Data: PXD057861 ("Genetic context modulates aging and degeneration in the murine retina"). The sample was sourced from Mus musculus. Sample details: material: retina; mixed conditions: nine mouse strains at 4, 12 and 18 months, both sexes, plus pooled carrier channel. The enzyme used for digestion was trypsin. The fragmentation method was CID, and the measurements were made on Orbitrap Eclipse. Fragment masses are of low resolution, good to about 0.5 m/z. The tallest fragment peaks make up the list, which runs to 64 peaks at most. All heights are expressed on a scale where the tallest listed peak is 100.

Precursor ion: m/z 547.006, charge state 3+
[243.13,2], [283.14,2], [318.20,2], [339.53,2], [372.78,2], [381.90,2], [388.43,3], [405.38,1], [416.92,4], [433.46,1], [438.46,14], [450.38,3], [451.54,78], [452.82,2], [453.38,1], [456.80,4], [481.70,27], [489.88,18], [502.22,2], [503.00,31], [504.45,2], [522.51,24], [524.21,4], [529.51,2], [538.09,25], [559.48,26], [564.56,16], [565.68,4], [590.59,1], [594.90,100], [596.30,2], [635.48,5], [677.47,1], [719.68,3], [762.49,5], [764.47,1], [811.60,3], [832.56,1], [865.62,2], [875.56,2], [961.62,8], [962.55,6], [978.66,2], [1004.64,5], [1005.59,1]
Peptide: [TMTpro]-DTREVVAIK[TMTpro]
Chance of being right: 95%
Runners-up: none
PTMs: a TMTpro tag on the N-terminus and a TMTpro tag on K9; Molecular formula: C60[13C]14H129N15[15N]4O21; Matched intensity: 65%; Cleavages seen: 4 of 8; Source protein: Serine/threonine-protein kinase ULK3 (Ulk3, Q3U3Q1); Residues: 36-44; Neutral mass: 1637.996 Da; Order not fixed by the main ion series: D1-R3, E4-V6
Fragment matches: y1 at 451.54; y6++ at 481.70; b6++ at 503.00; b7++ at 538.09; y2 at 564.56; y2 iso1 at 565.68; b8++ at 594.90; y3 at 635.48; b6 at 1004.64; b6 iso1 at 1005.59